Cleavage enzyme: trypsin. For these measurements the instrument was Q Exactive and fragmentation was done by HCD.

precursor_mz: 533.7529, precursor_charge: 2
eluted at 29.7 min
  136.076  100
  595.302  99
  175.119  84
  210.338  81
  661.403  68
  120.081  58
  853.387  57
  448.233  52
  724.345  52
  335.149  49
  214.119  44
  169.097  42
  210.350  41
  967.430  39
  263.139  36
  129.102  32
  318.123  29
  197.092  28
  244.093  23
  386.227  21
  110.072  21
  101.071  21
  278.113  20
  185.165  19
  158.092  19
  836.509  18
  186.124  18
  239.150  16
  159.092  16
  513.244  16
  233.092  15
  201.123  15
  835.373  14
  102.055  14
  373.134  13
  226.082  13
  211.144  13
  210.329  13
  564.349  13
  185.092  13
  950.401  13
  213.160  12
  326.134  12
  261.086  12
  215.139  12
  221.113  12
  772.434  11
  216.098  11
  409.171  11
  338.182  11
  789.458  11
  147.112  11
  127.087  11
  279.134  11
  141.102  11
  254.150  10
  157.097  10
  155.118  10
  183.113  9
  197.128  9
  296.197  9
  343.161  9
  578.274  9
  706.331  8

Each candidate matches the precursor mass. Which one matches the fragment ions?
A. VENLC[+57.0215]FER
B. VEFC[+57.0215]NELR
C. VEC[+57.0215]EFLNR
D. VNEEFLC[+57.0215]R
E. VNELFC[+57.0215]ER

The peptide is VNEEFLC[+57.0215]R (D).

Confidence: 0.99
Identified fragments: 102.055 = imm(E), 120.081 = imm(F), 158.092 = y1-NH3, 175.119 = y1, 186.124 = a2, 197.092 = b2-NH3, 214.119 = b2, 216.098 = int(NE-CO), 226.082 = int(NE-H2O), 244.093 = int(NE), 318.123 = y2-NH3, 326.134 = b3-NH3, 335.149 = y2, 343.161 = b3, 373.134 = int(NEE), 448.233 = y3, 578.274 = y4-NH3, 595.302 = y4, 706.331 = y5-H2O, 724.345 = y5, 835.373 = y6-H2O, 853.387 = y6, 950.401 = y7-NH3, 967.430 = y7